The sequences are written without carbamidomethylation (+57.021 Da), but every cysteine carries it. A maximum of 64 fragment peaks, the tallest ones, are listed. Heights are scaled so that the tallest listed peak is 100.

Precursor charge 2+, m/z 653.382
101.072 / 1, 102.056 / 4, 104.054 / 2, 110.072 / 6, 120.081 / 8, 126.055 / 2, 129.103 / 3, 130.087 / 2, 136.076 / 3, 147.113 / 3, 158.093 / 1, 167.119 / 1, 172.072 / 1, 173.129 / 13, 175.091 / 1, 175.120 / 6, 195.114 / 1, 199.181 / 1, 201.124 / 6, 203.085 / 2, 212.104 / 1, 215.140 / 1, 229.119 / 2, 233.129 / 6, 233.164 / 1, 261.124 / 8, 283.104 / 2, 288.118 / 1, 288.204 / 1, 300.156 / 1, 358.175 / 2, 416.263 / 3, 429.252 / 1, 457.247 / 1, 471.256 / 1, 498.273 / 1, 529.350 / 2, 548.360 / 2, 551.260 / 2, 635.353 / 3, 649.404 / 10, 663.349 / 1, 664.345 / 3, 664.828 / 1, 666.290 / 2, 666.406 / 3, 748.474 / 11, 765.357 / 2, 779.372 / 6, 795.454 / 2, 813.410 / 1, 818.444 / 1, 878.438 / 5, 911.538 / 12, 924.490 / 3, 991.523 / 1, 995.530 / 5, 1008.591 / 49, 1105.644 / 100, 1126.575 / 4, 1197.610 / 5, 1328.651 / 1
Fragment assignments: {"175.120": "y1 +R", "288.204": "y2 +L", "548.360": "y4 +FL", "649.404": "y5 +T", "748.474": "y6 +V", "911.538": "y7 +Y", "1008.591": "y8 +P", "1105.644": "y9 +P", "201.124": "b2 +SL", "158.093": "y1-NH3", "173.129": "a2", "167.119": "internal PP-CO", "195.114": "internal PP", "233.129": "internal PY-CO", "261.124": "internal PY", "358.175": "internal PPY", "457.247": "internal PPYV", "120.081": "immonium F", "136.076": "immonium Y"}
Suggested sequence: SLPPYVTFLLR (99%)
Share of listed intensity explained: 71%
Bond coverage: 8 of 10
From protein: Variant-surface-glycoprotein phospholipase C (P09194)
Protein positions: 57-67
Species: Trypanosoma brucei
Neutral mass: 1304.749 Da
Order not fixed by the main ion series: S1-L2, F8-L9

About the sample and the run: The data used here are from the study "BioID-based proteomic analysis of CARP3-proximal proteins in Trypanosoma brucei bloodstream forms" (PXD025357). The sample was prepared from Trypanosoma brucei. Conditions of this sample: material: cells; time: bloodstream form. Digest: trypsin. Acquired on Q Exactive. Note that fragments of known charge are reported as if singly charged.